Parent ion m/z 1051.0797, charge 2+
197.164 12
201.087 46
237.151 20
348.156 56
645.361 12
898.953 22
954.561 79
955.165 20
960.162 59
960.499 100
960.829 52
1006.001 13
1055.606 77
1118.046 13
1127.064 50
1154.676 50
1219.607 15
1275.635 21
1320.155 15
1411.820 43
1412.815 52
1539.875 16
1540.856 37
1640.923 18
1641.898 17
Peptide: EAFITGAGSLVTPIVQVDGVK (90%)
Mods: none; Formula: C95H157N23O30; Calculated mass: 2100.1467 Da; Mass error: -0.9 ppm; Explained intensity: 49%; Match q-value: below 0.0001; Organism: Caulobacter vibrioides; Measured neutral mass: 2100.145 Da
Matched peaks:
645.361: y6
954.561: y9
1055.606: y10
1154.676: y11
1411.820: y14
1539.875: y16
1640.923: y17
201.087: b2
348.156: b3
1412.815: y14+i

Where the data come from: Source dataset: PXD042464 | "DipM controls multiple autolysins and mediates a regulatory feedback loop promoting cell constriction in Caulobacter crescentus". The specimen is from Caulobacter vibrioides. Sample details: strain: NA1000 derivative; material: cells; extract: anti-FLAG co-immunoprecipitation after formaldehyde crosslinking. Protein cleavage by trypsin. Spectra from Q Exactive Plus, fragmentation method HCD.